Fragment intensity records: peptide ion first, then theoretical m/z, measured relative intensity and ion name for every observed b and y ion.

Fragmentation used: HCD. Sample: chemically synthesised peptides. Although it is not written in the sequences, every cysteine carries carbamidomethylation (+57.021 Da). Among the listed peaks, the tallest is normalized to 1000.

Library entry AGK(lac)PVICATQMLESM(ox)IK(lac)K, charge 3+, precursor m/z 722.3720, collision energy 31
129.066 / 195 <b2>
147.113 / 726 <y1>
304.178 / 14 <y4++>
319.697 / 42 <b6++>
329.182 / 1000 <b3>
347.229 / 452 <y2>
347.694 / 39 <y5++>
412.215 / 488 <y6++>
426.235 / 77 <b4>
460.313 / 173 <y3>
468.757 / 87 <y7++>
485.755 / 23 <b9++>
525.303 / 289 <b5>
598.307 / 21 <y9++>
607.348 / 98 <y4>
638.387 / 504 <b6>
671.846 / 12 <b12++>
694.380 / 318 <y5>
823.423 / 545 <y6>
936.507 / 432 <y7>
1010.002 / 30 <b17++>
1067.547 / 292 <y8>
1195.606 / 180 <y9>
1296.654 / 76 <y10>
1367.691 / 8 <y11>

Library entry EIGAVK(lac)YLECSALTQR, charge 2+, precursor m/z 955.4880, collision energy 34
175.119 / 1000 <y1>
243.134 / 393 <b2>
300.155 / 580 <b3>
303.178 / 381 <y2>
371.193 / 766 <b4>
404.225 / 847 <y3>
470.261 / 258 <b5>
517.309 / 536 <y4>
588.346 / 384 <y5>
670.377 / 215 <b6>
675.378 / 587 <y6>
833.440 / 146 <b7>
1440.715 / 78 <y11>
1667.842 / 119 <y14>

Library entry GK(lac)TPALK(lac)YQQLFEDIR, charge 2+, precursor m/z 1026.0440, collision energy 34
175.119 / 257 <y1>
258.145 / 489 <b2>
288.203 / 1000 <y2>
359.193 / 406 <b3>
403.230 / 121 <y3>
532.273 / 101 <y4>
566.306 / 591 <b9++>
640.366 / 32 <b6>
679.341 / 233 <y5>
762.906 / 22 <y11++>
792.425 / 194 <y6>
846.951 / 86 <y13++>
920.484 / 181 <y7>
1048.542 / 345 <y8>
1211.605 / 868 <y9>
1259.663 / 78 <b10>
1411.722 / 571 <y10>
1524.806 / 300 <y11>
1595.843 / 129 <y12>
1692.896 / 476 <y13>
1793.943 / 71 <y14>

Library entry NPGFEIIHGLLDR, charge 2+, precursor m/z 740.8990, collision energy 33
175.119 / 343 <y1>
212.103 / 433 <b2>
269.124 / 177 <b3>
290.146 / 49 <y2>
355.701 / 87 <y6++>
403.230 / 91 <y3>
412.243 / 33 <y7++>
416.193 / 72 <b4>
468.785 / 46 <y8++>
516.314 / 51 <y4>
533.306 / 51 <y9++>
545.235 / 170 <b5>
573.336 / 633 <y5>
606.840 / 108 <y10++>
635.351 / 166 <y11++>
658.320 / 116 <b6>
683.878 / 620 <y12++>
710.394 / 1000 <y6>
771.404 / 35 <b7>
823.478 / 841 <y7>
908.462 / 47 <b8>
936.562 / 559 <y8>
1065.605 / 716 <y9>
1078.568 / 24 <b10>
1191.652 / 13 <b11>
1212.674 / 472 <y10>
1269.695 / 423 <y11>
1306.679 / 25 <b12>
1366.748 / 11 <y12>

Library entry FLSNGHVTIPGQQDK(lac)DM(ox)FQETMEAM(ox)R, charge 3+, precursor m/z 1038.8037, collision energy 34
175.119 / 1000 <y1>
393.191 / 490 <y3>
522.234 / 285 <y4>
656.315 / 264 <b6>
755.383 / 516 <b7>
856.431 / 317 <b8>
883.365 / 366 <y7>
969.515 / 632 <b9>
1011.423 / 381 <y8>
1251.648 / 361 <b12>

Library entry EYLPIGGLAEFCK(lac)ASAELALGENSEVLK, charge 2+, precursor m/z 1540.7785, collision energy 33
147.113 / 107 <y1>
260.197 / 206 <y2>
293.113 / 522 <b2>
359.265 / 212 <y3>
406.197 / 186 <b3>
488.308 / 129 <y4>
503.250 / 120 <b4>
575.340 / 190 <y5>
616.334 / 24 <b5>
673.356 / 65 <b6>
689.383 / 359 <y6>
730.377 / 122 <b7>
730.386 / 122 <y14++>
818.425 / 135 <y7>
843.461 / 79 <b8>
875.447 / 1000 <y8>
914.498 / 71 <b9>
988.531 / 555 <y9>
1043.541 / 88 <b10>
1059.568 / 592 <y10>
1172.652 / 302 <y11>
1190.609 / 27 <b11>
1301.695 / 211 <y12>
1372.732 / 166 <y13>
1459.764 / 376 <y14>
1530.801 / 285 <y15>
1730.917 / 90 <y16>